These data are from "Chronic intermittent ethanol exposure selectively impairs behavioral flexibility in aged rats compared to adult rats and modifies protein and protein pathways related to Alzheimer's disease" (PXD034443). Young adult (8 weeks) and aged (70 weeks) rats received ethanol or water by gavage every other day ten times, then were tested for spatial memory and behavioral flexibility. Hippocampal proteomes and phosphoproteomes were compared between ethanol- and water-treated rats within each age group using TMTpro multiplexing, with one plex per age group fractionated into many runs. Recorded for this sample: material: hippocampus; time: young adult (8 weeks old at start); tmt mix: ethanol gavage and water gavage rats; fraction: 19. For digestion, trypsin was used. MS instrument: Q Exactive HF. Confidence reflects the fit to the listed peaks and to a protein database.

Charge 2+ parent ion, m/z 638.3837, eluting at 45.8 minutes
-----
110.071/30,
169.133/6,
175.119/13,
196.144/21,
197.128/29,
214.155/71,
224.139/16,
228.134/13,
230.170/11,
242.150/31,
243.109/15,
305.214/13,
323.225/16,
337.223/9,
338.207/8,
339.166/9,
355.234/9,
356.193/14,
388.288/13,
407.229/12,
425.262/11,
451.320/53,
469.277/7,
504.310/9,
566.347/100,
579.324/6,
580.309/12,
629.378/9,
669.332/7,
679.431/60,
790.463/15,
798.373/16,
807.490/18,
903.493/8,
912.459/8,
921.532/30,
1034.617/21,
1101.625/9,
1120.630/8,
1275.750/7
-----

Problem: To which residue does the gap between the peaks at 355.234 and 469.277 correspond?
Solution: Subtraction gives 114.043, which matches the residue mass of asparagine (N) (114.043).

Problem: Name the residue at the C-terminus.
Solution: K = lysine.

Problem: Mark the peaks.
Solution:
mz,ion
451.32,y1 +K(+304.21)
566.35,y2 +D
679.43,y3 +I
807.49,y4 +Q
921.53,y5 +N
1034.62,y6 +L
242.15,b2 +QI
355.23,b3 +L
469.28,b4 +N
790.46,y4-NH3
224.14,b2-H2O
337.22,b3-H2O
338.21,b3-NH3
579.32,b5-H2O
580.31,b5-NH3
214.16,a2
629.38,parent-H2O²⁺
1275.75,parent
228.13,internal LN
243.11,internal NQ
356.19,internal LNQ
305.21,cleaved tag

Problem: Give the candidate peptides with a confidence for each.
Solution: {"QILNQIDK(+304.21)": "99%"}

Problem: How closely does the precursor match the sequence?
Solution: The computed m/z is 638.3832; the error is therefore +0.7 ppm.

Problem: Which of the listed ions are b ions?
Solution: b2, b3 and b4.